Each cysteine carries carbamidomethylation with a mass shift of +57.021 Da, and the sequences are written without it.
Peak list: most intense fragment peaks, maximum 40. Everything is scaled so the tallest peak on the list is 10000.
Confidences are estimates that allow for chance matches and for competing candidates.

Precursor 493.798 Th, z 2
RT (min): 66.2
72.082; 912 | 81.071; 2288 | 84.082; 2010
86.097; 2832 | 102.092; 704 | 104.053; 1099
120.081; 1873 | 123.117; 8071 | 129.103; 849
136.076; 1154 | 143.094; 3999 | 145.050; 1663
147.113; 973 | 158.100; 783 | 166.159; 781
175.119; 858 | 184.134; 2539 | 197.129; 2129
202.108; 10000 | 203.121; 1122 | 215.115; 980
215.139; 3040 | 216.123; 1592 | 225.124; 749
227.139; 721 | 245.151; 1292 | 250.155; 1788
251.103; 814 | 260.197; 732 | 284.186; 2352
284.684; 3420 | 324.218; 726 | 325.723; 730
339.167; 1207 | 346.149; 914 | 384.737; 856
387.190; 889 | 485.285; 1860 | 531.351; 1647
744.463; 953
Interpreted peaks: 147.11 [y1+ +K], 260.20 [y2+ +L], 531.35 [y5+ +SAL], 744.46 [y7+ +NV], 129.10 [y1-H2O+], 225.12 [b2-H2O+], 339.17 [b3-H2O+], 215.14 [a2+], 485.29 [precursor-NH3++], 72.08 [V immonium], 84.08 [K-NH3 immonium], 86.10 [L/I immonium]
Candidate: EINVSALLK 0.99
Theoretical neutral mass: 985.5808 Da | Bonds covered: 4 of 8

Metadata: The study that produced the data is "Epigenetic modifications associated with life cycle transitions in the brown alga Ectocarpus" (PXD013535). The biological material was derived from Ectocarpus siliculosus. Cleaved with trypsin. Measured on Q Exactive HF-X (HCD).